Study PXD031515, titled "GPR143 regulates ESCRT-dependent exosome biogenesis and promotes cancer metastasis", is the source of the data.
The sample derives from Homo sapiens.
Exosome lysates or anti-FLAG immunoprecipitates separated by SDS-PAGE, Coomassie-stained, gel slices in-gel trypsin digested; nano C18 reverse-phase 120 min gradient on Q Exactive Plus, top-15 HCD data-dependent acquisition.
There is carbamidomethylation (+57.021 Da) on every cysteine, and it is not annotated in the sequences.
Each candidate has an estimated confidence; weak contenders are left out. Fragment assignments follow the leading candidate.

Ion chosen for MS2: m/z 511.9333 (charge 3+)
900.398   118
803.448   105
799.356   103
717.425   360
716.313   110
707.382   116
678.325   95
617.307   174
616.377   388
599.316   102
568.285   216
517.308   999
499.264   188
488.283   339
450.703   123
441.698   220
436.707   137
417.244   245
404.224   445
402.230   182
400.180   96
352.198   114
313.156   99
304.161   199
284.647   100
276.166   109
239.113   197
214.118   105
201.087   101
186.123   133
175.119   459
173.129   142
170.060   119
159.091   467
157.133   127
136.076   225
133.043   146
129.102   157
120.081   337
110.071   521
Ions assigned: 175.119 [y1]; 276.166 [y2]; 404.224 [y3]; 517.308 [y4]; 616.377 [y5]; 717.425 [y6]; 239.113 [b2]; 352.198 [b3]; 499.264 [b4]; 716.313 [b6]; 799.356 [b7-H2O]; 400.180 [b7-H2O^2+]; 900.398 [b8-H2O]; 450.703 [b8-H2O^2+]; 110.071 [H immonium]; 120.081 [F immonium]; 133.043 [C(cam) immonium]
Call: HTLFCGTTVIQTR (prob. 99%)
PTMs: only the fixed ones
Elemental formula: C66H108N20O20S
Bonds covered: 10 of 12
From protein: Polyamine-transporting ATPase 13A3 (ATP13A3, Q9H7F0)
Position in protein: 357-369
Protein's organism: Homo sapiens
Precursor neutral mass: 1532.778 Da